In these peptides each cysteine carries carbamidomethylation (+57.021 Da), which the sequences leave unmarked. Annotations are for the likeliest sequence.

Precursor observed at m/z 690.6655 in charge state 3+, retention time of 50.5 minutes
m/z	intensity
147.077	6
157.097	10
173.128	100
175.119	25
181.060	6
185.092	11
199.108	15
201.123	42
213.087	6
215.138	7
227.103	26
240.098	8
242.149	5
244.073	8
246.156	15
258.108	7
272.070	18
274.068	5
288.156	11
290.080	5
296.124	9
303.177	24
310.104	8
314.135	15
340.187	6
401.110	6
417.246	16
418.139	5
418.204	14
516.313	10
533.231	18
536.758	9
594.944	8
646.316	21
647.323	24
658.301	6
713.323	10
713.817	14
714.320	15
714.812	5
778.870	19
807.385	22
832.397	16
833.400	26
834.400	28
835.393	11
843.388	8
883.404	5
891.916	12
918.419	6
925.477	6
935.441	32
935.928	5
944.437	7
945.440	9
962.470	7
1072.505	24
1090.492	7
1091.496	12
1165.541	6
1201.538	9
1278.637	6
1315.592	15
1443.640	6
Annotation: y1 +R = 175.12; y3 +LE = 417.25; y4 +V = 516.31; y6 +CM = 807.39; y7 +Q = 935.44; y8 +H = 1072.51; y8^2 = 536.76; y9 +E = 1201.54; y10 +N = 1315.59; y10^2 = 658.30; y11 +Q = 1443.64; y12^2 +L = 778.87; y13^2 +E = 843.39; y14^2 +P = 891.92; y14^3 = 594.94; b2 +SL = 201.12; b3 +S = 288.16; y7-17 = 918.42; y11-18^2 = 713.32; y11-17^2 = 713.82; y14-17^2 = 883.40; a2 = 173.13; int SP-28 = 157.10; int SP = 185.09; int PE-28 = 199.11; int PE = 227.10; int LQ = 242.15; int SPE-18 = 296.12; int SPE = 314.14; int PEL = 340.19; y11-17^2 isotope = 714.32
Best match: SLSPELQNEHQCMVLER, 99%
Modifications: only the fixed ones
Share of listed intensity explained: 59%
Bond coverage: 13 of 16
Source protein: Fibrinogen C-terminal domain-containing protein (DPMN_007927, A0A9D4MU65)
Protein positions: 34-50
Taxon: Dreissena polymorpha
Measured neutral mass: 2068.975 Da
Another precursor seems to contribute: ECEQWLDDAGR, charge 2, m/z 689.79; its peaks: b2 = 290.08; y3 = 303.18; y4 = 418.20; y5 = 533.23; y6 = 646.32; y7 = 832.40

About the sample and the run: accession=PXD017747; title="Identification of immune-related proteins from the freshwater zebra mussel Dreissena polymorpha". The sample is from Dreissena polymorpha. The proteins had been digested by trypsin. The spectra were recorded on Q Exactive HF.